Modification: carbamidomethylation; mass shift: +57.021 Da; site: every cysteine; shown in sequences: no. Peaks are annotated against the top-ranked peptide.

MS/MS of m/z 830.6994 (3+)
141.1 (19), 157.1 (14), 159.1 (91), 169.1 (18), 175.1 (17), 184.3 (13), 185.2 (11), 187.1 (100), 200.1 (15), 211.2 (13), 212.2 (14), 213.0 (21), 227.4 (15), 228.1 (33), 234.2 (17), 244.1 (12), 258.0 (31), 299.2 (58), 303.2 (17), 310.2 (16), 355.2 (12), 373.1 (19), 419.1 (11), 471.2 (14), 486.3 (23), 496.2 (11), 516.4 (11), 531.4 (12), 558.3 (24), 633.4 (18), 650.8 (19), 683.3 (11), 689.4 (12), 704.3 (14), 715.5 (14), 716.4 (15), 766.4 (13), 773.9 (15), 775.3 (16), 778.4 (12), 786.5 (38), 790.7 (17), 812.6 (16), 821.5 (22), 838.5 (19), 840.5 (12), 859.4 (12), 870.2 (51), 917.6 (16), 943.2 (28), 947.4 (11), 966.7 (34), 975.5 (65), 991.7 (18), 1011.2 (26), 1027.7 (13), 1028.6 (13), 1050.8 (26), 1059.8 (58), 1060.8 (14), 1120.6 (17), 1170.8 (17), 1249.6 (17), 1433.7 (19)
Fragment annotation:
| m/z | ion |
|---|---|
| 234.2 | y2 |
| 175.1 | y3++ |
| 486.3 | y4 |
| 633.4 | y5 |
| 704.3 | y6 |
| 775.3 | y7 |
| 1433.7 | y13 |
| 821.5 | y15++ |
| 870.2 | y16++ |
| 975.5 | y18++ |
| 650.8 | y18+++ |
| 1011.2 | y19++ |
| 1059.8 | y20++ |
| 187.1 | b2 |
| 258.0 | b3 |
| 373.1 | b4 |
| 812.6 | y15-H2O++ |
| 966.7 | y18-H2O++ |
| 169.1 | b2-H2O |
| 355.2 | b4-H2O |
| 159.1 | a2 |
Top candidate: DAADPAPNPHATAEEVEAAM(+15.99)HDSK
Match confidence: confident, 99%
Modified residues: oxidation on M20 | Chemical formula: C102H156N30O41S | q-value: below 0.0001 | Species: Mycolicibacterium smegmatis | Order not fixed by the main ion series: D1-A2, P7-N8, H10-A11, T12-E17, S23-K24

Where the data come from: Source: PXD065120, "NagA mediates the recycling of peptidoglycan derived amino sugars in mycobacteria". Source species: Mycolicibacterium smegmatis. Conditions of this sample: material: whole cells; medium: Middlebrook 7H9; time: mid-exponential phase (OD600 0.8); genotype: nagA deletion mutant. Digest: trypsin. Instrument used: Orbitrap Fusion. MS2 resolution: low (0.5 m/z tolerance).